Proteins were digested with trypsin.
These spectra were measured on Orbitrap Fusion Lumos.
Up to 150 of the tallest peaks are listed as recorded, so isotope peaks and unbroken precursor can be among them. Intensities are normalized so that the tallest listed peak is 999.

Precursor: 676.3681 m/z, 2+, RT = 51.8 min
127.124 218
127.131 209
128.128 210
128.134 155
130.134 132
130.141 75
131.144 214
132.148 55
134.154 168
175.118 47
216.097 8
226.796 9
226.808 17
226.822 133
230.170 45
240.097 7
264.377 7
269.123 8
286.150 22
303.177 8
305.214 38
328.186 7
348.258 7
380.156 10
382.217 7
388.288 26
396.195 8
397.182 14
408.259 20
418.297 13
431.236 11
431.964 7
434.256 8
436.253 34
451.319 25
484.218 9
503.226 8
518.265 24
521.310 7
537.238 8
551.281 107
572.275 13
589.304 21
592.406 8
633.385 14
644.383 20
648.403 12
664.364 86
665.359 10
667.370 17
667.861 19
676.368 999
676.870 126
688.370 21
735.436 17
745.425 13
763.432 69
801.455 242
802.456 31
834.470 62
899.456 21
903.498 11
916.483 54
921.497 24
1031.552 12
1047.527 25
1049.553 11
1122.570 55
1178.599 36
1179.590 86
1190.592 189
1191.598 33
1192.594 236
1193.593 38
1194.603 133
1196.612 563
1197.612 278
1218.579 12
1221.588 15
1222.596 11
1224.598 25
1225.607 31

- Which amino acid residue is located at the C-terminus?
  Arginine (R)

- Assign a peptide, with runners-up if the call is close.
  [+304.2071]-MDLVASQQR [high]

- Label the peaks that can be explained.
  m/z 127.12: tag reporter
m/z 127.13: tag reporter
m/z 128.13: tag reporter
m/z 128.13: tag reporter
m/z 130.13: tag reporter
m/z 130.14: tag reporter
m/z 131.14: tag reporter
m/z 132.15: tag reporter
m/z 134.15: tag reporter
m/z 175.12: y1
m/z 286.15: y2-NH3
m/z 303.18: y2
m/z 305.21: cleaved tag
m/z 328.19: int(DLV)
m/z 408.26: a1
m/z 431.24: y3
m/z 436.25: b1
m/z 518.27: y4
m/z 551.28: b2
m/z 572.28: y5-NH3
m/z 589.30: y5
m/z 664.36: b3
m/z 667.86: p-NH3++
m/z 676.37: p++
m/z 676.87: p++ M+1
m/z 688.37: y6
m/z 735.44: a4
m/z 745.43: b4-H2O
m/z 763.43: b4
m/z 801.46: y7
m/z 802.46: y7 M+1
m/z 834.47: b5
m/z 899.46: y8-NH3
m/z 903.50: b6-H2O
m/z 916.48: y8
m/z 921.50: b6
m/z 1031.55: b7-H2O
m/z 1049.55: b7

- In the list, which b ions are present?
  b1, b2, b3, b4, b5, b6 and b7.

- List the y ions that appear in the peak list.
  y1, y2, y3, y4, y5, y6, y7 and y8.

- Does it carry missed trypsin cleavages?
  Missed sites: 0.

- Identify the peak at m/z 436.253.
  m/z 436.253 is b1: the first residue (M), charge 1+.